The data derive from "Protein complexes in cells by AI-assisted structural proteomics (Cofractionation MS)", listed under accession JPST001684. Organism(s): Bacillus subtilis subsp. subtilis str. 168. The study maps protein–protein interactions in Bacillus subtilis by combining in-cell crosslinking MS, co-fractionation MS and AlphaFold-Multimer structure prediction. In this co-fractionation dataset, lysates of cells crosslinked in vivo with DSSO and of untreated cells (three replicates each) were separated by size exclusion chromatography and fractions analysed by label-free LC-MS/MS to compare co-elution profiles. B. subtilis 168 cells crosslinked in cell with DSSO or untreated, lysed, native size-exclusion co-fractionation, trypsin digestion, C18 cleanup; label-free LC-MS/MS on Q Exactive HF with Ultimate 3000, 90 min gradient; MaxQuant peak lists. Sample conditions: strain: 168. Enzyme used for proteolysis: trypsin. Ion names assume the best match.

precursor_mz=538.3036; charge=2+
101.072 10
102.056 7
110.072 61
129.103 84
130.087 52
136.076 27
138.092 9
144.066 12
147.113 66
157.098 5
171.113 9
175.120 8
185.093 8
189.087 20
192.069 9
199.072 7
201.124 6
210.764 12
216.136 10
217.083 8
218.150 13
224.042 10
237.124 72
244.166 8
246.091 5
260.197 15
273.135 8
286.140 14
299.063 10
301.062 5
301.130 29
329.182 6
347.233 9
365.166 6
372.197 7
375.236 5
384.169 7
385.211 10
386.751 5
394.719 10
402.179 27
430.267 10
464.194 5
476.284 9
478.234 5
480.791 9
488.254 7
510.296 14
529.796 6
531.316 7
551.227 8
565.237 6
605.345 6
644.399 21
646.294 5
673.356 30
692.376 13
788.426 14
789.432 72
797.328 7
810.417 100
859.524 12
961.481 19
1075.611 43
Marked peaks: y1 +K 147.113; y2 +I 260.197; y4 +E(me)Q 531.316; y5 +L 644.399; y6^2 +K 386.751; y7 +S 859.524; y7^2 430.267; y8^2 +T 480.791; b2 +DT 217.083; y1-H2O 129.103; y1-NH3 130.087; b2-H2O 199.072; a2 189.087; precursor-NH3^2 529.796; internal-LE(me)Q 385.211; imm. Q 101.072
Proposed sequence: DTSKLE(me)QIK, 85%
PTMs: methylation on E6
Error: +0.5 ppm
Cleavages seen: 7 of 8
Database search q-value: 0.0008
Observed mass: 1074.593 Da